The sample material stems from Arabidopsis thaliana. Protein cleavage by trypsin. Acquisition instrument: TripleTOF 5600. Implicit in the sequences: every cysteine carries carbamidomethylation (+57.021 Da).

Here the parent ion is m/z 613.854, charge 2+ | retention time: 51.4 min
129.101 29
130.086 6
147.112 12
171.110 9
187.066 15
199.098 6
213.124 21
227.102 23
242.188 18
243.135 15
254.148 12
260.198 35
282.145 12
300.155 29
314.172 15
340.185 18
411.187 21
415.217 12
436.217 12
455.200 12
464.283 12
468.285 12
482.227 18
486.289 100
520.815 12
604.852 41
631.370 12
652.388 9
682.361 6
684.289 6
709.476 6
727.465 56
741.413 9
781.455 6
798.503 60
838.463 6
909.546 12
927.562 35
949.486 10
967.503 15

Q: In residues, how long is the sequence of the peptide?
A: The peptide is 11 residues long.

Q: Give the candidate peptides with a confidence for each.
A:
- EGLEALKPELK (0.99)

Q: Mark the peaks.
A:
129.101: y1-H2O
130.086: y1-NH3
147.112: y1
227.102: int PE
242.188: y2-H2O
243.135: int LE
260.198: y2
282.145: b3-H2O
300.155: b3
314.172: int LEA
340.185: int PEL
411.187: b4-H2O
464.283: y8^2
468.285: y4-H2O
482.227: b5-H2O
486.289: y4
520.815: y9^2
604.852: precursor-H2O^2
727.465: y6
741.413: b7
798.503: y7
838.463: b8
909.546: y8-H2O
927.562: y8
949.486: b9-H2O
967.503: b9

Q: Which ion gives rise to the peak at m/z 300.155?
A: The ion b3 gives the peak at m/z 300.155; it corresponds to the first 3 residues (EGL), charge 1+.

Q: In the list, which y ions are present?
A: y1, y2, y4, y6, y7, y8 and y9.

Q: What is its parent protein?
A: Malate dehydrogenase 1, mitochondrial (At1g53240, Q9ZP06), residues 319 to 329 (not unique: other genes encoding it, 3).

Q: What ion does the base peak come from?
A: m/z 486.289 is assigned as y4, that is, the last 4 residues (PELK), charge 1+.